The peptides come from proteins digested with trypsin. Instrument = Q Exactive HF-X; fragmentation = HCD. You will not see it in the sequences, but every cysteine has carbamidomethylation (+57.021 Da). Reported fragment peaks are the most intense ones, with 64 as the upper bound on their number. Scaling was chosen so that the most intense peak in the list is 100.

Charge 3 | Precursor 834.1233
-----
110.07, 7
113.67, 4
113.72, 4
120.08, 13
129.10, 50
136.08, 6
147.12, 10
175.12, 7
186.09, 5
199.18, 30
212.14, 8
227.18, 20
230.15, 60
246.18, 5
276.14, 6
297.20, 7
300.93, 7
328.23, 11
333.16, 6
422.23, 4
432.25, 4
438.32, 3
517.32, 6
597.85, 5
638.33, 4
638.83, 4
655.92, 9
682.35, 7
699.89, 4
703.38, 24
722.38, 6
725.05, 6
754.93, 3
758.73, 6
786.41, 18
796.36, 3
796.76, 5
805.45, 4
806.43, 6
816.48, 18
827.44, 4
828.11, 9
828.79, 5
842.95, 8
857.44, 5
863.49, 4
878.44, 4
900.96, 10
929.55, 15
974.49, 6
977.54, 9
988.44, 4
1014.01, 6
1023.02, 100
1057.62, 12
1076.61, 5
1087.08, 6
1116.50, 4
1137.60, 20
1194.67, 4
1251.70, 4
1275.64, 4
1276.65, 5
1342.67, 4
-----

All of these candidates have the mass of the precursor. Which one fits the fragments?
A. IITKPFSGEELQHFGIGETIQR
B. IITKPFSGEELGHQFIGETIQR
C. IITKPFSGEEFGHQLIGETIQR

C, which is IITKPFSGEEFGHQLIGETIQR. Count the b and y ions that match: 12 for A, 12 for B and 18 for C.

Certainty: 0.99
Peaks accounted for:
175.12 → y1
517.32 → y4
703.38 → y6
929.55 → y8
1057.62 → y9
1194.67 → y10
597.85 → y10 2+
1251.70 → y11
699.89 → y12 2+
857.44 → y15 2+
900.96 → y16 2+
974.49 → y17 2+
1023.02 → y18 2+
1087.08 → y19 2+
725.05 → y19 3+
1137.60 → y20 2+
758.73 → y20 3+
227.18 → b2
328.23 → b3
722.38 → b13 2+
786.41 → b14 2+
842.95 → b15 2+
1014.01 → y18-H2O 2+
438.32 → b4-H2O
199.18 → a2
212.14 → internal TK-H2O
230.15 → internal TK
110.07 → imm. H
120.08 → imm. F